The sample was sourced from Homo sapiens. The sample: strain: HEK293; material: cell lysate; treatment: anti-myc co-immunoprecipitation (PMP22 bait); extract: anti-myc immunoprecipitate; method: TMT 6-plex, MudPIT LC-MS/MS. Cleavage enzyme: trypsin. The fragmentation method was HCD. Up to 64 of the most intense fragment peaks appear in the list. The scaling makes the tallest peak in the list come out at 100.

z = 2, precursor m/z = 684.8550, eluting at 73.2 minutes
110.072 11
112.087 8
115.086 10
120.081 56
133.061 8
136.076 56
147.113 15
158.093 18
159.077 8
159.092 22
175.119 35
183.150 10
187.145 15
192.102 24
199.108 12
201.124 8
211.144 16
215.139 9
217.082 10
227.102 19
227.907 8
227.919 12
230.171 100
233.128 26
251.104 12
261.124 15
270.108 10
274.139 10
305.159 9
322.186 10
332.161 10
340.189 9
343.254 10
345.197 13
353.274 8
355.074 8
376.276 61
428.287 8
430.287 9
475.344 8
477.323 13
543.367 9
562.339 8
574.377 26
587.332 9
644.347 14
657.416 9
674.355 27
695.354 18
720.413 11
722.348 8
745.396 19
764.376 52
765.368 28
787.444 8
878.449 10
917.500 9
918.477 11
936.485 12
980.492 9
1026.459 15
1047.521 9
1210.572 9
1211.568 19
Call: [TMT6plex]-LSEDLMEFR
Posterior probability: 0.99
Protein: E3 ubiquitin-protein ligase TRAF7 (TRAF7, Q6Q0C0) | Protein's organism: Homo sapiens | Neutral mass: 1367.695 Da | Order not fixed by the main ion series: E3-D4
Explained peaks: {"175.119": "y1", "322.186": "y2", "695.354": "y5", "1026.459": "y8", "343.254": "b1", "430.287": "b2", "674.355": "b4", "787.444": "b5", "918.477": "b6", "1047.521": "b7", "158.093": "y1-NH3", "305.159": "y2-NH3", "112.087": "immonium R-NH3", "120.081": "immonium F", "230.171": "cleaved tag"}